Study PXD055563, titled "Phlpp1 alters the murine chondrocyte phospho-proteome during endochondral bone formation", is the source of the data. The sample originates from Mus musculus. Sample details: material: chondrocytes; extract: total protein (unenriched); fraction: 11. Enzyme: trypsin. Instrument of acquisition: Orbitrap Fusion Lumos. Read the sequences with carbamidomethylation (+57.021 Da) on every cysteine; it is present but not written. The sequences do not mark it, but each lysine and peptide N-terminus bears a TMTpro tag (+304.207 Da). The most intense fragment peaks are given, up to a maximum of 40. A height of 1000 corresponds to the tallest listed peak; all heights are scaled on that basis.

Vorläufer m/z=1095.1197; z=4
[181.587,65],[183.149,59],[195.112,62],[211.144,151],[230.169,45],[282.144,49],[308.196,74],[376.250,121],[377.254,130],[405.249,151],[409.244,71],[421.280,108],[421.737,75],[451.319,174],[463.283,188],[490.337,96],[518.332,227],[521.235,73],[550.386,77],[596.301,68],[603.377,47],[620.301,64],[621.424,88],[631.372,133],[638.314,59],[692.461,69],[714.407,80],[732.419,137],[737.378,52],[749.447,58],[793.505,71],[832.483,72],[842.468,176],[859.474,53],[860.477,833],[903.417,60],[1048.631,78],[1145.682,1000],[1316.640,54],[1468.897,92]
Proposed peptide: ASPATQPPPLLPPSTPGPDATVVGSAPTPLLPPSATAAVK (prob. 0.90)
Modifications: only the fixed ones | Monoisotopic mass: 4376.4492 Da | Error: +0.1 ppm | Bonds covered: 13 of 39 | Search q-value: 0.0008 | Species: Mus musculus | Stretches of unproven order: P3-A4, P7-T28, P29-L31, P33-A35
Peak assignments: [(183.149, "int PL-28"), (195.112, "int PP"), (211.144, "int PL"), (282.144, "int PPS"), (308.196, "int PPL"), (376.250, "b1"), (405.249, "int PPPL"), (409.244, "int PTPL"), (421.280, "int PPLL"), (451.319, "y1"), (463.283, "b2"), (518.332, "int PPPLL"), (550.386, "y2"), (603.377, "a4"), (621.424, "y3"), (631.372, "b4"), (692.461, "y4"), (714.407, "b5-18"), (732.419, "b5"), (793.505, "y5"), (832.483, "a6"), (842.468, "b6-18"), (860.477, "b6"), (1048.631, "y8"), (1145.682, "y9"), (1468.897, "y12")]